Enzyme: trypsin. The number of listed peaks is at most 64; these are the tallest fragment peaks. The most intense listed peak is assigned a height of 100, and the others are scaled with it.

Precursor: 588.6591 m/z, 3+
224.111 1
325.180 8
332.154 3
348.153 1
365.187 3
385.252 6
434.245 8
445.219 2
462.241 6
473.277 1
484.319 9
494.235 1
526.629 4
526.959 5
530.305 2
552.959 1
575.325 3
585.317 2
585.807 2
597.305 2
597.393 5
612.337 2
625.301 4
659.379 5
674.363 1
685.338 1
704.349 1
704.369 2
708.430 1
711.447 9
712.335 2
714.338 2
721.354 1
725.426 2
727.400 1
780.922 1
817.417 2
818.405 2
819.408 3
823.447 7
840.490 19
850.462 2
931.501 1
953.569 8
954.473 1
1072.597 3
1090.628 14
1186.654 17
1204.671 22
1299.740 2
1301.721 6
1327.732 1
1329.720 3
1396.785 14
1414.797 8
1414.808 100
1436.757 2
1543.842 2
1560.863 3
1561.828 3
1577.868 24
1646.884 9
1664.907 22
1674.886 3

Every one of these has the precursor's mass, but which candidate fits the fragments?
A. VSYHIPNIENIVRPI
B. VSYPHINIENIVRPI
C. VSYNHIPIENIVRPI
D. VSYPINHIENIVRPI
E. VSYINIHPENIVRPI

Option D. b and y ions that find a matching peak: 8 for A, 9 for B, 8 for C, 11 for D and 8 for E.

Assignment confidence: 99%
Annotation: {"385.252": "y3", "484.319": "y4", "711.447": "y6", "840.490": "y7", "953.569": "y8", "1090.628": "y9", "1204.671": "y10", "659.379": "y11 2+", "1414.808": "y12", "1577.868": "y13", "526.629": "y13 3+", "1664.907": "y14", "1186.654": "y10-H2O", "1299.740": "y11-H2O", "1396.785": "y12-H2O", "1560.863": "y13-NH3", "780.922": "y13-NH3 2+", "1646.884": "y14-H2O", "332.154": "b3-H2O", "348.153": "internal-SYP", "365.187": "internal-INH", "462.241": "internal-PINH", "494.235": "internal-NHIE", "575.325": "internal-PINHI", "704.369": "internal-PINHIE", "526.959": "y13 3+ 13C"}